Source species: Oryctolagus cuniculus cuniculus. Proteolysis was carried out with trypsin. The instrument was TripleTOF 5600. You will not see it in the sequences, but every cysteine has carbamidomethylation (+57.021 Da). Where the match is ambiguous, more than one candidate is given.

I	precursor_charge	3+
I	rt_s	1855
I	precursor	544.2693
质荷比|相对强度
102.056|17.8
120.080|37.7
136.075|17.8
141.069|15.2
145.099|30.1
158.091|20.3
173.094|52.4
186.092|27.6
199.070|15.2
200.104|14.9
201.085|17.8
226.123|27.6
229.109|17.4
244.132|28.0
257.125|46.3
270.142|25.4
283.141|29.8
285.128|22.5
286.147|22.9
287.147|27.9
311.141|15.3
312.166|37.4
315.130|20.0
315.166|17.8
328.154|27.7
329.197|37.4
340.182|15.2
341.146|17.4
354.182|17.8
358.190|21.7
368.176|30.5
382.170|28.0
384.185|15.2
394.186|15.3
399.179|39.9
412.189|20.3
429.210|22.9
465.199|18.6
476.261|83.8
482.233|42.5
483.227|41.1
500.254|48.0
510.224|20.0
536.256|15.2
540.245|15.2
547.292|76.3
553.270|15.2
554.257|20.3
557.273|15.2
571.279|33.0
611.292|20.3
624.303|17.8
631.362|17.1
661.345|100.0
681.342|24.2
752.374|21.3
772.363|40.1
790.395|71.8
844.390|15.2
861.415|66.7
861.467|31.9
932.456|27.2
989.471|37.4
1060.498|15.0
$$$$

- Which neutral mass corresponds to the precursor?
  Multiplying (m/z − 1.00728) by 3 gives a neutral mass of 1629.786 Da.

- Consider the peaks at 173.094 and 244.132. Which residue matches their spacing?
  That is a gap of 71.038, so it matches alanine (A) (residue mass 71.037).

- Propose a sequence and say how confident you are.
  #1 TAAANAAAGAAENAFRGP - 0.99

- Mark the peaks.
  661.345 [y6] | 476.261 [y4] | 547.292 [y5] | 790.395 [y7] | 861.415 [y8] | 173.094 [b2] | 500.254 [b6] | 257.125 [internal AAN] | 482.233 [b6-18] | 483.227 [b6-17] | 772.363 [y7-18] | 120.080 [Imm-F] | 989.471 [y10] | 312.166 [y3-17] | 329.197 [y3] | 571.279 [b7] | 145.099 [a2] | 244.132 [b3] | 932.456 [y9] | 681.342 [b9-18] | 429.210 [b5] | 752.374 [b10-18] | 412.189 [b5-17] | 554.257 [b7-17] | 315.130 [internal AEN] | 315.166 [b4] | 102.056 [Imm-E] | 201.085 [internal AE] | 624.303 [b8-18] | 553.270 [b7-18] | 557.273 [y12-18(2+)] | 844.390 [y8-17] | 1060.498 [y11] | 200.104 [internal AAG]

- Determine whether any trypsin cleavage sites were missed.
  Uncut after R16; total 1.